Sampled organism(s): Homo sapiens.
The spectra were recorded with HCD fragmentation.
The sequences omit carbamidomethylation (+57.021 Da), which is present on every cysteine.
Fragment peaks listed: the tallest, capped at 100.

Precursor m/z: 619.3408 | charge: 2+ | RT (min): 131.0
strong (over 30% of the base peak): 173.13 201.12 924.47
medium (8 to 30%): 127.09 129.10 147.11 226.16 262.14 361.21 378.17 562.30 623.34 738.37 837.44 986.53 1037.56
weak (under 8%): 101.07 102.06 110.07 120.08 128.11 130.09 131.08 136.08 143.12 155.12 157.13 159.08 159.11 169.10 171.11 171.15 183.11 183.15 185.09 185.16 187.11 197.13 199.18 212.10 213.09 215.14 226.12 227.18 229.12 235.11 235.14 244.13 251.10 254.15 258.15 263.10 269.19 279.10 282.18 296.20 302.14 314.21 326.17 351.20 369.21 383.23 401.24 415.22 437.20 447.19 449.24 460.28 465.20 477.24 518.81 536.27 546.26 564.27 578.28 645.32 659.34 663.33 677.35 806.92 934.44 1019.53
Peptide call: SLLSVDYVVDK (99%)
Molecular formula: C56H92N12O19; Theoretical neutral mass: 1236.6602 Da; Bonds covered: 9 of 10; Source protein: Sulfotransferase 2A1 (SULT2A1, Q06520); Protein positions: 232-242; Precursor neutral mass: 1236.667 Da; Order not shown by the fragments: S1-L2
Annotated peaks: 129.10: y1-H2O; 130.09: y1-NH3; 136.08: immonium Y; 147.11: y1; 159.11: internal SV-CO; 169.10: internal SV-H2O; 173.13: a2; 183.11: b2-H2O; 187.11: internal SV; 199.18: internal LL-CO; 201.12: b2; 227.18: internal LL; 244.13: y2-H2O; 251.10: internal DY-CO; 262.14: y2; 279.10: internal DY; 296.20: b3-H2O; 302.14: internal SVD; 314.21: b3; 361.21: y3; 378.17: internal VDY; 383.23: b4-H2O; 401.24: b4; 415.22: internal LSVD; 460.28: y4; 465.20: internal SVDY; 477.24: internal VDYV; 623.34: y5; 738.37: y6; 837.44: y7; 924.47: y8; 1037.56: y9